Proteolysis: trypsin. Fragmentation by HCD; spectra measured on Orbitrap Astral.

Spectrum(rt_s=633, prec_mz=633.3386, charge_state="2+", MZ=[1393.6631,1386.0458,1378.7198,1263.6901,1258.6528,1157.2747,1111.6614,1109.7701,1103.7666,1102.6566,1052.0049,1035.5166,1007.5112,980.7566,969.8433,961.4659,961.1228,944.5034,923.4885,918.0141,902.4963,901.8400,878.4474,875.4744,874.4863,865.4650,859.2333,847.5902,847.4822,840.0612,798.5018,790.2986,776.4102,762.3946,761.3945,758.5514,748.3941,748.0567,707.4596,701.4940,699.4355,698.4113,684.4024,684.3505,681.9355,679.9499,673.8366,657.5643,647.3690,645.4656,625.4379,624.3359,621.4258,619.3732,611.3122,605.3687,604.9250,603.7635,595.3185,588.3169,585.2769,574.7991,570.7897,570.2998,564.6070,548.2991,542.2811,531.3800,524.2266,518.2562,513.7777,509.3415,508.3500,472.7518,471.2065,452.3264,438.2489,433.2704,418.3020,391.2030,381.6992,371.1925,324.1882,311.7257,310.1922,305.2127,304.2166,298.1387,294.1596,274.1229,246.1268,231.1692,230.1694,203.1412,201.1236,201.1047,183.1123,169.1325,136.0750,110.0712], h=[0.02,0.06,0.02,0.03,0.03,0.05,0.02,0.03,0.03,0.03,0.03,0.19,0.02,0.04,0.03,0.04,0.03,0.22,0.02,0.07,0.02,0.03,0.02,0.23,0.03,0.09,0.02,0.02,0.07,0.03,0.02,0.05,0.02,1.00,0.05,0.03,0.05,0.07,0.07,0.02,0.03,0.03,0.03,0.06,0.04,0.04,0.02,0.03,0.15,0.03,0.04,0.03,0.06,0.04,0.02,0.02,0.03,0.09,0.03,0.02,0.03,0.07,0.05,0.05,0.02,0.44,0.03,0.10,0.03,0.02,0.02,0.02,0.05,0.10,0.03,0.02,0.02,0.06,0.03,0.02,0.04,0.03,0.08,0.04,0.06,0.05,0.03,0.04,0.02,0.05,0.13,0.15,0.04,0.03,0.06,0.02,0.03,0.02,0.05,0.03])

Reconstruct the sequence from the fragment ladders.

Precursor: m/z 633.3386; charge: 2+; neutral mass: 1264.663 Da.

b ions: N-terminus first, starting mass one proton (1.007):
b1 433.2704: +432.2631 = Q with the terminal +304.21
b2 548.2991: +115.0287 = D
b3 647.3690: +99.0699 = V
b4 762.3946: +115.0256 = D
b5 875.4744: +113.0798 = L/I
b6 1035.5166: +160.0422 = C(+57.02)
Final b -> MH+ less water: 212.14 = possibly L/I + V

Combined: (+304.21)-QDVDLC(+57.02)<gap 212.14>. These steps give only the mass of each gap. L is written for L/I.

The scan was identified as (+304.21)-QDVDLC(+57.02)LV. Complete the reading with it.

212.14: LV, 212.152 by calculation
Total: 1264.666 Da calculated, 1264.663 Da from the precursor.

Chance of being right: 98%
Ions assigned: 231.1692 = y2, 305.2127 = whole tag, 391.2030 = y3, 433.2704 = b1, 548.2991 = b2, 619.3732 = a3, 624.3359 = precursor-H2O++, 647.3690 = b3, 762.3946 = b4, 847.4822 = a5, 875.4744 = b5, 1007.5112 = a6, 1035.5166 = b6